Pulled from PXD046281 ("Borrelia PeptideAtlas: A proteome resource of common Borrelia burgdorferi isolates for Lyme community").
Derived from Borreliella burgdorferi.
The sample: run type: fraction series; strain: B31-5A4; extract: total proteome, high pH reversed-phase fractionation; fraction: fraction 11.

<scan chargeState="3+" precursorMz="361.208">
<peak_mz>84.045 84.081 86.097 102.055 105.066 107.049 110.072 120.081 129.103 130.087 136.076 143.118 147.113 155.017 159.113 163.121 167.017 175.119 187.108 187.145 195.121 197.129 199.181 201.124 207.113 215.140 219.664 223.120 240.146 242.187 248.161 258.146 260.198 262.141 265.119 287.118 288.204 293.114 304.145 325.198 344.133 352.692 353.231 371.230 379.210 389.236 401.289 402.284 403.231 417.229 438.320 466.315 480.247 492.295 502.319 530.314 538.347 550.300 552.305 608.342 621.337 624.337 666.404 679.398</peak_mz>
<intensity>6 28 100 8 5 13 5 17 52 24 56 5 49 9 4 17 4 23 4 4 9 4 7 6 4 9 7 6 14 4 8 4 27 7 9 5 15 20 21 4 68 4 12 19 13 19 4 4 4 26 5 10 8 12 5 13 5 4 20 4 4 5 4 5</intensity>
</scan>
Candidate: M[+15.9949]RILYEIK
Confidence: high
Explained intensity: 59%
Bonds covered: 5 of 7
Neutral mass: 1080.602 Da
Residues the ladder does not order: M1-R2, Y5-E6
Fragment matches: 147.113 y1, 260.198 y2, 552.305 y4, 304.145 b2, 417.229 b3, 530.314 b4, 129.103 y1-H2O, 130.087 y1-NH3, 242.187 y2-H2O, 371.230 y3-H2O, 240.146 b2-CH4SO, 287.118 b2-NH3, 353.231 b3-CH4SO, 466.315 b4-CH4SO, 502.319 a4, 265.119 internal-YE-CO, 293.114 internal-YE, 84.045 imm. E-H2O, 84.081 imm. K-NH3, 86.097 imm. L/I, 102.055 imm. E, 136.076 imm. Y